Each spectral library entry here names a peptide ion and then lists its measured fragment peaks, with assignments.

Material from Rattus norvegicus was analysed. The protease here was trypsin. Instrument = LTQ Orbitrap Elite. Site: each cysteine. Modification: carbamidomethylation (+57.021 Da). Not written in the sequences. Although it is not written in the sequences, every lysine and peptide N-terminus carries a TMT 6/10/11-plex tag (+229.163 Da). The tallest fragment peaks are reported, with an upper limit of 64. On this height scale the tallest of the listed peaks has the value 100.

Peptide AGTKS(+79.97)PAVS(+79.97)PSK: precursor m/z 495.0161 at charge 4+
(832.47 16%)
(830.46 16%)
(728.45 13%) [y5-H3PO4+]
(690.36 7%)
(672.35 7%)
(669.41 8%)
(657.38 27%)
(639.37 11%)
(629.38 8%) [y4-H3PO4+]
(627.37 9%)
(625.39 9%)
(611.37 15%)
(576.32 19%) [b7++]
(575.32 10%)
(573.36 8%)
(562.86 11%)
(562.32 20%)
(560.36 25%) [y3+]
(556.33 14%)
(536.33 15%)
(527.33 68%) [b7-H3PO4++]
(522.34 12%)
(513.33 46%)
(492.27 10%) [b5++]
(474.06 8%)
(473.81 10%)
(473.29 11%)
(470.77 17%) [precursor-H3PO4++++ isotope]
(470.52 19%) [precursor-H3PO4++++]
(469.81 12%)
(469.55 11%)
(469.30 7%)
(463.31 86%) [y2+]
(463.27 7%)
(463.02 7%)
(452.29 18%)
(450.78 8%)
(446.53 8%)
(446.28 17%) [y2-NH3+]
(446.03 7%)
(443.28 100%) [b5-H3PO4++]
(430.94 15%)
(408.77 16%) [b4++]
(376.28 42%) [y1+]
(364.73 16%) [y5-H3PO4++]
(362.20 8%)
(358.23 7%) [b2+]
(320.19 7%)
(318.88 39%)
(317.20 8%)
(315.19 29%) [y4-H3PO4++]
(312.87 7%)
(301.21 7%) [b1+]
(289.85 11%)
(280.68 19%) [y3++]
(248.18 7%)
(238.15 11%)
(230.17 66%) [tag ion]
(175.12 31%)
(169.10 7%) [internal PA]
(167.08 26%)
(158.09 9%)
(120.08 10%)
(110.07 18%)
Certainty: very strong, 98%

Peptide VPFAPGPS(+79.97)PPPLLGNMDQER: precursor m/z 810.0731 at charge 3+
(1430.81 11%)
(1429.83 6%)
(1366.68 18%) [y12+]
(1269.63 66%) [y11+]
(1252.62 8%)
(1214.72 15%)
(1172.57 54%) [y10+]
(1127.68 9%)
(1075.54 9%)
(998.65 20%)
(998.56 11%)
(964.55 18%) [b8-H3PO4+]
(962.44 18%) [y8+]
(927.60 17%)
(870.49 40%)
(849.35 31%) [y7+]
(843.92 7%) [y16-H3PO4++]
(826.55 12%)
(798.47 43%) [b6+]
(757.41 86%)
(745.45 26%)
(729.41 22%)
(713.47 24%)
(683.84 11%) [y12++]
(658.34 39%)
(644.40 100%) [b4+]
(635.32 27%) [y11++]
(616.40 19%) [a4+]
(614.40 16%)
(601.31 7%)
(586.79 7%) [y10++]
(573.36 34%) [b3+]
(545.36 9%) [a3+]
(543.36 10%)
(528.29 8%)
(517.31 18%)
(435.75 6%)
(432.22 25%) [y3+]
(430.28 10%)
(418.21 8%)
(390.21 25%)
(376.28 11%)
(329.24 62%) [b1+]
(321.16 38%)
(317.19 6%)
(301.24 15%) [a1+]
(264.13 14%)
(255.11 6%)
(242.15 10%)
(236.14 25%)
(230.17 36%) [tag ion]
(211.14 8%) [internal PL]
(195.08 13%)
(183.15 8%) [internal PL-CO]
(175.12 26%) [y1+]
(167.08 30%)
(158.09 8%) [y1-NH3+]
(155.08 6%) [internal PG]
(136.08 9%)
(136.06 7%)
(120.08 15%) [imm(F)]
(110.07 8%)
(102.05 8%) [imm(E)]
(101.07 9%) [imm(Q)]
Certainty: very strong, 99%

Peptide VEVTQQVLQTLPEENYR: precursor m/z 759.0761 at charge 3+
(1263.65 8%)
(1262.67 14%)
(1149.56 14%) [y9+]
(1132.56 7%)
(1126.69 7%)
(1021.49 17%) [y8+]
(1014.60 8%)
(1013.58 19%) [b7+]
(920.45 15%) [y7+]
(914.51 45%) [b6+]
(886.52 9%) [a6+]
(807.36 84%) [y6+]
(803.48 8%)
(791.46 9%)
(790.34 9%) [y6-NH3+]
(786.46 29%) [b5+]
(768.46 7%)
(740.43 7%)
(710.32 5%) [y5+]
(677.42 13%)
(658.40 29%) [b4+]
(645.34 39%)
(640.39 12%) [b4-H2O+]
(627.33 28%)
(599.34 7%)
(581.27 13%) [y4+]
(557.35 34%) [b3+]
(540.30 45%)
(514.16 6%)
(512.31 19%)
(507.30 7%)
(496.15 6%)
(489.36 6%)
(458.28 14%) [b2+]
(457.76 17%)
(452.23 8%) [y3+]
(435.20 5%) [y3-NH3+]
(427.13 7%)
(415.04 7%)
(404.18 11%) [y6++]
(402.24 9%)
(393.73 8%)
(384.73 17%)
(377.24 90%)
(376.28 19%)
(359.03 9%)
(355.07 7%)
(349.24 34%)
(329.70 9%)
(329.24 7%) [b1+]
(325.19 12%)
(320.70 11%)
(299.06 14%)
(242.15 9%)
(240.10 8%)
(230.17 100%) [tag ion]
(230.11 9%)
(227.10 6%)
(212.10 19%)
(187.07 5%)
(176.16 10%)
(175.12 10%) [y1+]
(149.04 6%)
(101.07 22%) [imm(Q)]
Certainty: very strong, 99%